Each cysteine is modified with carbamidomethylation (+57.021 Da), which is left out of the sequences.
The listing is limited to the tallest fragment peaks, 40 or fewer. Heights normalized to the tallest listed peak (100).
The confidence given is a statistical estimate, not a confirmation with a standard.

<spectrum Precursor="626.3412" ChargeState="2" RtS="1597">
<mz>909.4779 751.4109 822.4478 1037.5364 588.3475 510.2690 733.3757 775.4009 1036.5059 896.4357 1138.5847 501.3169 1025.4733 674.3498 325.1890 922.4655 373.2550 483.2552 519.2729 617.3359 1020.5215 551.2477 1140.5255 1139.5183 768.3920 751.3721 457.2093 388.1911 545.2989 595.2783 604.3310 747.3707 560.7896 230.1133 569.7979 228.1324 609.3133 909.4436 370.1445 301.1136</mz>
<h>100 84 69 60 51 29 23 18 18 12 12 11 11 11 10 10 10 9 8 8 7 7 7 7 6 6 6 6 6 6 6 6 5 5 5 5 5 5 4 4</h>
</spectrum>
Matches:
#1 ITQSAYSQVVR | very strong, 99%
Molecular formula: C54H90N16O18; Calculated monoisotopic mass: 1250.6619 Da; Matched intensity: 73%; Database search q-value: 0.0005; Order taken from the database: V9-R11
Interpreted peaks: 228.1324 [internal-QV] | 230.1133 [internal-TQ] | 325.1890 [b_3-H2O+] | 373.2550 [y_3+] | 483.2552 [b_5-H2O+] | 501.3169 [y_4+] | 510.2690 [y_9-H2O++] | 519.2729 [y_9++] | 560.7896 [y_10-H2O++] | 569.7979 [y_10++] | 588.3475 [y_5+] | 617.3359 [parent-H2O++] | 751.3721 [b_7+] | 751.4109 [y_6+] | 822.4478 [y_7+] | 909.4779 [y_8+] | 1020.5215 [y_9-NH3+] | 1037.5364 [y_9+] | 1138.5847 [y_10+]

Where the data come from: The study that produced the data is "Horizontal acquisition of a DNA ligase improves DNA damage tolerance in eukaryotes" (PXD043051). Species: Adineta vaga. The sample: material: whole animal soluble protein extract. For digestion, trypsin was used. The measurements were made on timsTOF Pro.